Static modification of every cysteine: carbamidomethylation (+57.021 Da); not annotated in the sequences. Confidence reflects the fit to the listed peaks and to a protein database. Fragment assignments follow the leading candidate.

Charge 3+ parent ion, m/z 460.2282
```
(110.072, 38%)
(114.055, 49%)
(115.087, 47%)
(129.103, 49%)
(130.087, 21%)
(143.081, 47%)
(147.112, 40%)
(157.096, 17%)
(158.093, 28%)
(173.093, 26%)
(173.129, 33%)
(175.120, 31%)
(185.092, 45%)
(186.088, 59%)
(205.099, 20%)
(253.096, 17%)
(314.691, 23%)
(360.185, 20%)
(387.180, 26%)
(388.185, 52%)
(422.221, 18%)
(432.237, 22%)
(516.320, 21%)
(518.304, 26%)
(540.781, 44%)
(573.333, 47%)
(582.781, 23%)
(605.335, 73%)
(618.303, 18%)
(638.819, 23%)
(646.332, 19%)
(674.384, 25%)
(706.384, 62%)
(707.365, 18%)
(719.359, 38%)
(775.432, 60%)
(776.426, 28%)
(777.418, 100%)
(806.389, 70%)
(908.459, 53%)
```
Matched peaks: y1 147.112 | y5 518.304 | y6 605.335 | y7 706.384 | y8 777.418 | y9 908.459 | y11++ 540.781 | b1 114.055 | b2 185.092 | y1-H2O 129.103 | y1-NH3 130.087 | a2 157.096
Match: (ac)-AANATMATSGSARK, 0.99
Modified residues: acetylation on the N-terminus | Calculated mass: 1377.6671 Da | Precursor neutral mass: 1377.663 Da | Order not shown by the fragments: A4-T5, G10-R13

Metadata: The study covers Homo sapiens and Mus musculus. The sample: strain: C57BL/6; material: cerebellum; genotype: Sacs knockout; extract: whole tissue lysate (8 M urea); method: Orbitrap Exploris 480. Protein cleavage by trypsin. Fragmentation: HCD.